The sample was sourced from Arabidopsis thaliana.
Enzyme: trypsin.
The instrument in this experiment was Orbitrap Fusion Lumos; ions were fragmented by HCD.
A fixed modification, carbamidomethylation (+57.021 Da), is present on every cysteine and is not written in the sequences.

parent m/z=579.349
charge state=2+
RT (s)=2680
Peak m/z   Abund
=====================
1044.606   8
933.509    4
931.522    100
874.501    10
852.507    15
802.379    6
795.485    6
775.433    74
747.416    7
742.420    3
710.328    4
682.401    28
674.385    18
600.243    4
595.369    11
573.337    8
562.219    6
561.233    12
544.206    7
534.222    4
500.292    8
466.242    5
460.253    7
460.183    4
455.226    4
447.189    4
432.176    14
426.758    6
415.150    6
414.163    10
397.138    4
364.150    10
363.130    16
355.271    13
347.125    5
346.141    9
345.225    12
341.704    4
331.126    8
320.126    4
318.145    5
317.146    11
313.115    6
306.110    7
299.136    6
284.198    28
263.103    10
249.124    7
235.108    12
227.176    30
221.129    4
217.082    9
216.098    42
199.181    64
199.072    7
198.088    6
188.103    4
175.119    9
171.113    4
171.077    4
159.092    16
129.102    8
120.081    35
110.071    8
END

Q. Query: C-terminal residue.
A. R, that is, arginine.

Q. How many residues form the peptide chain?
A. 11 amino acid residues.

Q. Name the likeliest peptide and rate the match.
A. LLGVTTLDVAR
ID confidence: 99%

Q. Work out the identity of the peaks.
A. y1 175.119; y3 345.225; y4 460.253; y5 573.337; y6 674.385; y7 775.433; y8 874.501; y9 931.522; y10 1044.606; b2 227.176; b3 284.198; a2 199.181; int. LG 171.113

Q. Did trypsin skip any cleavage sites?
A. None present.

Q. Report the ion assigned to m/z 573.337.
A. That peak, m/z 573.337, is y5: the last 5 residues (LDVAR), charge 1+.

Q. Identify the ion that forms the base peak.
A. That peak, m/z 931.522, is y9: the last 9 residues (GVTTLDVAR), charge 1+.